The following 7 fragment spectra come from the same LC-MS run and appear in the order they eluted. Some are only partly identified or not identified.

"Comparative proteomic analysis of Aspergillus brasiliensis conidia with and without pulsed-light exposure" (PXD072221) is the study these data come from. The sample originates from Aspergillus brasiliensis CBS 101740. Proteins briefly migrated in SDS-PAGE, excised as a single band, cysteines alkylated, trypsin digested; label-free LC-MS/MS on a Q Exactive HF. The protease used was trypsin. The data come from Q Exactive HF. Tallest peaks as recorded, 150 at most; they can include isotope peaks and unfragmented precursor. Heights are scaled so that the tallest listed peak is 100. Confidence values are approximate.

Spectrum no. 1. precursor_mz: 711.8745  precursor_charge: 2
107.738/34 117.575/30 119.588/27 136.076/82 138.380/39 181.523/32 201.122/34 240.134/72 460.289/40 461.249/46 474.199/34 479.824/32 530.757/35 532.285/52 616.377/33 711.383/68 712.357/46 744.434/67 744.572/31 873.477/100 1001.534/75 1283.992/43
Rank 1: GSLYQEQGVTLAR selected as M+1 - 90%
PTMs: none
Chemical formula: C61H100N18O21
Calculated mass: 1420.7310 Da
Explained intensity: 48%
Protein: Mannose-1-phosphate guanyltransferase (ASPBRDRAFT_173662, A0A1L9UN99)
Position in protein: 321-333
Taxon: Aspergillus brasiliensis
Identified fragments: y4 at 460.289, y6 at 616.377, y7 at 744.434, y8 at 873.477, y9 at 1001.534, b3-H2O at 240.134, SL internal at 201.122, Y immonium at 136.076

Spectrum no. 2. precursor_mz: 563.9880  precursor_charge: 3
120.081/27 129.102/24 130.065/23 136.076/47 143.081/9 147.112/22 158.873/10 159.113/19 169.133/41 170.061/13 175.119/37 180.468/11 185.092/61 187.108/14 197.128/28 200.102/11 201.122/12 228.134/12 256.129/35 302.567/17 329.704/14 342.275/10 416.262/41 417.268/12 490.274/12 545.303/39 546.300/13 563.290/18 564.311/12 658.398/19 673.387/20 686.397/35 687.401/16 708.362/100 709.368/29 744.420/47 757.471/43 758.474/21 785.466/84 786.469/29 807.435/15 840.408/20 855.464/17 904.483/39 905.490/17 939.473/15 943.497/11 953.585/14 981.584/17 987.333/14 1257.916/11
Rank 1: LGYRPVVPVYEGLAR selected as M+1 - 99%
PTMs: none
Chemical formula: C79H125N21O20
Calculated mass: 1687.9410 Da
Explained intensity: 58%
Protein: Sterol-4-alpha-carboxylate 3-dehydrogenase ERG26, decarboxylating (ASPBRDRAFT_32720, A0A1L9UBA4)
Position in protein: 380-394
Taxon: Aspergillus brasiliensis
Identified fragments: y1 at 175.119, y4 at 416.262, y5 at 545.303, y6 at 708.362, y7 at 807.435, y8 at 904.483, b4 at 490.274, b6 at 686.397, b7 at 785.466, b9 at 981.584, a6 at 658.398, a7 at 757.471, a9 at 953.585, PV-CO internal at 169.133, PV internal at 197.128, Y immonium at 136.076, y4 isotope at 417.268, b6 isotope at 687.401, y6 isotope at 709.368, a7 isotope at 758.474, b7 isotope at 786.469, y8 isotope at 905.490

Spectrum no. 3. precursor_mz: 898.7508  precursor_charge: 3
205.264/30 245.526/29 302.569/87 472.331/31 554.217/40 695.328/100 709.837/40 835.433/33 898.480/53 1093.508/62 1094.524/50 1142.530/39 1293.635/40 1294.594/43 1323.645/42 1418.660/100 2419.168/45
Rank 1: LFC[+57.0215]ISGHVNNPC[+57.0215]TVEEEMSISLR selected as M+2 - 30%; LFC[+57.0215]ISGHVNN[+0.9840]PC[+57.0215]TVEEEMSISLR selected as M+1 - 15%; LFC[+57.0215]ISGHVN[+0.9840]NPC[+57.0215]TVEEEMSISLR selected as M+1 - 15%
Either deamidation, or the instrument picked a heavier isotope.
Identified fragments, assuming the first: y7 at 835.433, y9 at 1093.508, y11 at 1293.635, b10 at 1142.530

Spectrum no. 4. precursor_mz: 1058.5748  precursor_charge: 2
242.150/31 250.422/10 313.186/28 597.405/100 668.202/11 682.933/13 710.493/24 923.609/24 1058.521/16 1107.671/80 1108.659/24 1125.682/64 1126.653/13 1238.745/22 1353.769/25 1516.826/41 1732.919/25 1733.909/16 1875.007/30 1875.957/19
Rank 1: LQAASEYDIW[+15.9949]NVIPIVIR - 90%
PTMs: oxidation on W10
Chemical formula: C98H154N24O28
Calculated mass: 2115.1364 Da
Error: -0.7 ppm
Explained intensity: 74%
Protein: Nephrocystin 3-like N-terminal domain-containing protein (ASPBRDRAFT_162737, A0A1L9U5M6)
Position in protein: 299-316
Taxon: Aspergillus brasiliensis
Identified fragments: y5 at 597.405, y6 at 710.493, y8 at 923.609, y9 at 1125.682, y10 at 1238.745, y11 at 1353.769, y12 at 1516.826, y14 at 1732.919, y16 at 1875.007, b2 at 242.150, b3 at 313.186, y9-NH3 at 1108.659, y14 isotope at 1733.909

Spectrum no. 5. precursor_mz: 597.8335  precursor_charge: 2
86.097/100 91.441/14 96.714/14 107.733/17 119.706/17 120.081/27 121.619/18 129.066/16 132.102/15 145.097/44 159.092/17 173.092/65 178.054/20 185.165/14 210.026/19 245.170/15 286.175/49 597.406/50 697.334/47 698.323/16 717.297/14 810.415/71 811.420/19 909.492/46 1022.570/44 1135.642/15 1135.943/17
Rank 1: TALVLALEETL plus a sodium ion in place of a proton (+21.982 Da), site not determined - 90%
Protein: 1,4-alpha-glucan-branching enzyme (ASPBRDRAFT_165825, A0A1L9UZT2)
Position in protein: 682-692
Taxon: Aspergillus brasiliensis
Identified fragments: y1 at 132.102, y6 at 697.334, y7 at 810.415, y8 at 909.492, y9 at 1022.570, b2 at 173.092, b3 at 286.175, a2 at 145.097, L/I immonium at 86.097, y7 isotope at 811.420

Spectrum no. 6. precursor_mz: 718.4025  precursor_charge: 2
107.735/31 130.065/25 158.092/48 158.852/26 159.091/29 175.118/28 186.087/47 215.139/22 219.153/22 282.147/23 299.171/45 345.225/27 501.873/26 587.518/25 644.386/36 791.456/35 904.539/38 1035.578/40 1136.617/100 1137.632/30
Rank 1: NALTMLFWIGLR selected as M+1 - 99%
PTMs: none
Chemical formula: C68H107N17O15S
Calculated mass: 1433.7853 Da
Explained intensity: 74%
Protein: Fatty acid synthase subunit beta (ASPBRDRAFT_194025, A0A1L9UV02)
Position in protein: 310-321
Taxon: Aspergillus brasiliensis
Identified fragments: y1 at 175.118, y3 at 345.225, y5 at 644.386, y6 at 791.456, y7 at 904.539, y8 at 1035.578, y9 at 1136.617, b2 at 186.087, b3 at 299.171, b3-NH3 at 282.147, a2 at 158.092, LT internal at 215.139, W immonium at 159.091

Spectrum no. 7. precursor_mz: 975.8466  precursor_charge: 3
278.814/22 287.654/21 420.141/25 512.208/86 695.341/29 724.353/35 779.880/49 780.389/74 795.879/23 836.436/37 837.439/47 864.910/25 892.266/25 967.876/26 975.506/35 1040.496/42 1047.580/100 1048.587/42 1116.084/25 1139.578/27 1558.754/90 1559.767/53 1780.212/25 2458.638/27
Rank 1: FGITEFPTFVLLPGGGQDPIIYDGELK selected as M+2 - 90%
PTMs: none
Chemical formula: C139H207N29O40
Calculated mass: 2922.5055 Da
Explained intensity: 64%
Protein: protein disulfide-isomerase (ASPBRDRAFT_205051, A0A1L9UTU0)
Position in protein: 207-233
Taxon: Aspergillus brasiliensis
Identified fragments: y6 at 724.353, y7 at 837.439, y9 at 1047.580, y15 at 1558.754, y15^2 at 779.880, y16^2 at 836.436, b6 at 695.341, b9 at 1040.496, b10 at 1139.578, PGGGQD internal at 512.208, y9 isotope at 1048.587, y15 isotope at 1559.767